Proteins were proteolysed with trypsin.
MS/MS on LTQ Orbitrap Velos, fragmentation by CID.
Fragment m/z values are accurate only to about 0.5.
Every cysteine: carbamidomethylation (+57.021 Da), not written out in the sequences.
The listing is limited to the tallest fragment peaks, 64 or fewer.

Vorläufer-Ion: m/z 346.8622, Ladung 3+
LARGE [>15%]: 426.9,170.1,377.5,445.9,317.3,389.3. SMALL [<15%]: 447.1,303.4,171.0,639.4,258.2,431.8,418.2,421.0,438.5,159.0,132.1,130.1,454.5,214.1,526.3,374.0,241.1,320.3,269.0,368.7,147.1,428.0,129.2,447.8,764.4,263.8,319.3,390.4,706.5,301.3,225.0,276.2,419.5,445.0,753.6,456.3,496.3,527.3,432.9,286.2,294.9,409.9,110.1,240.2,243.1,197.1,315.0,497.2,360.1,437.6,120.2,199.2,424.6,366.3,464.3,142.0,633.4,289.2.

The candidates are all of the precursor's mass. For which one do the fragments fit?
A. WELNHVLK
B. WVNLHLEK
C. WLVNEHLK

Best fit: B
Matched b and y ions per candidate: 5 for A, 12 for B and 8 for C.

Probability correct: 0.99
Annotation: y7^2 at 426.9, y6^2 at 377.5, y3 at 389.3, y5 at 639.4, a2 or y2-H2O at 258.2, y7-NH3^2 or y7-H2O^2 at 418.2, y4 at 526.3, y5^2 at 320.3, y1 at 147.1, y4^2 at 263.8, y3 13C at 390.4, y2 at 276.2, y6 at 753.6, y4 13C at 527.3, b2 at 286.2, imm H at 110.1